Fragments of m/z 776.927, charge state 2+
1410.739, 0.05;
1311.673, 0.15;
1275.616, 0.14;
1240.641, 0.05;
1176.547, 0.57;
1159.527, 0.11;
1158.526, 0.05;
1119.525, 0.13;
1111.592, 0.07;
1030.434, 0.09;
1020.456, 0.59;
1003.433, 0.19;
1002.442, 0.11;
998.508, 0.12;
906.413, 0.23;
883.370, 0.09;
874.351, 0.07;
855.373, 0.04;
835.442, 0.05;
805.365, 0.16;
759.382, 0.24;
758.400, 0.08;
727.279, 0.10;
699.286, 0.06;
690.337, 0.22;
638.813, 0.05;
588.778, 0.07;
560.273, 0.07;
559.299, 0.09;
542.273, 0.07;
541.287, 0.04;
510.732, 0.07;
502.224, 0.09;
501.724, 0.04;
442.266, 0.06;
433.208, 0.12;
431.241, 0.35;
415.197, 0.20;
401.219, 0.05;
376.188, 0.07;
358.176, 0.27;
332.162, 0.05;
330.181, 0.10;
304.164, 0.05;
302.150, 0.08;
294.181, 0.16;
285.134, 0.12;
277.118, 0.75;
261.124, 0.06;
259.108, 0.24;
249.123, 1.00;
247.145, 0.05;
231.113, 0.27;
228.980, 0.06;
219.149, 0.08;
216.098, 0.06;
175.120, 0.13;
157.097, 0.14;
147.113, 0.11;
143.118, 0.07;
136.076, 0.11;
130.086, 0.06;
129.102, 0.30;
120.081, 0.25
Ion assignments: 120.081 [immonium F], 136.076 [immonium Y], 175.120 [y1], 442.266 [b4], 835.442 [y8], 998.508 [y9], 1111.592 [y10], 1240.641 [y11], 1311.673 [y12], 1410.739 [y13]
Sequences that fit:
* K[+14.0157]VAEIYQGTGIFGR | low
Measured neutral mass: 1551.839 Da

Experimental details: Sample details: organism: Metallosphaera javensis and Candidatus Micrarchaeota ARM-1; material: whole cells; treatment: co-culture with symbiont ARM-1. Digest: trypsin. Fragmentation by HCD; spectra measured on Orbitrap Exploris 480.